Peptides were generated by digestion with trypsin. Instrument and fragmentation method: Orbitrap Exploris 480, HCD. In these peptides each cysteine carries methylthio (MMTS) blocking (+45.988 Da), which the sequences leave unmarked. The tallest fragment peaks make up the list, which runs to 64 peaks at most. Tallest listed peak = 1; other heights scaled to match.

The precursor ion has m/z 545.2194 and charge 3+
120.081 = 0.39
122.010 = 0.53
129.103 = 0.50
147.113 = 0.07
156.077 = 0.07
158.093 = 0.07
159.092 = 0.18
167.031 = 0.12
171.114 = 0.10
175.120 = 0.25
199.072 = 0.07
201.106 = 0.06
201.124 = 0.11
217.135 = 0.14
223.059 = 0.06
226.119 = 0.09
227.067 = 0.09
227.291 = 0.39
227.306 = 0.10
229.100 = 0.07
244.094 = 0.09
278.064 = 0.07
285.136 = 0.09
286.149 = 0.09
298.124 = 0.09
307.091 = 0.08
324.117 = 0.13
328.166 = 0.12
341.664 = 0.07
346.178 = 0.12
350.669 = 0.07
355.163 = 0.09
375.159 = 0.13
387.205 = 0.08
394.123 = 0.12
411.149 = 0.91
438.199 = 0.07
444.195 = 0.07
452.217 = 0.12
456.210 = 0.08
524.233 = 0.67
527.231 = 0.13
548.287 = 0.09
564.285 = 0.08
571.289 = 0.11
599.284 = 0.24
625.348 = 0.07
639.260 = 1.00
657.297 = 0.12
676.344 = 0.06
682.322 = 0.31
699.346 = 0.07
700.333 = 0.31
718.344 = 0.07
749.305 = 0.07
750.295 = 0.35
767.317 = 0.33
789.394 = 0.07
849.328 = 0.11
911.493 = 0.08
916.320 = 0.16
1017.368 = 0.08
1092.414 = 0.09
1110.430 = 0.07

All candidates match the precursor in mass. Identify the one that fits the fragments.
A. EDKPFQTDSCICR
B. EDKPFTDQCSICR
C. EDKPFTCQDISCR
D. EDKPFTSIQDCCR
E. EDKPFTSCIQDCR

C, peptide EDKPFTCQDISCR.

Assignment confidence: confident
Fragment ions:
* 120.081 = imm F
* 158.093 = y1-NH3
* 175.120 = y1
* 201.124 = int IS
* 227.067 = b2-H2O
* 244.094 = int QD
* 278.064 = int CQ
* 307.091 = y2-NH3
* 324.117 = y2
* 328.166 = int PFT-H2O
* 346.178 = int PFT
* 350.669 = b6-H2O++
* 355.163 = b3-H2O
* 375.159 = y6-H2O++
* 394.123 = y3-NH3
* 411.149 = y3
* 452.217 = b4-H2O
* 524.233 = y4
* 599.284 = b5-H2O
* 639.260 = y5
* 700.333 = b6-H2O
* 718.344 = b6
* 749.305 = y6-H2O
* 750.295 = y6-NH3
* 767.317 = y6
* 849.328 = b7-H2O
* 916.320 = y7
* 1017.368 = y8
* 1092.414 = b9-H2O
* 1110.430 = b9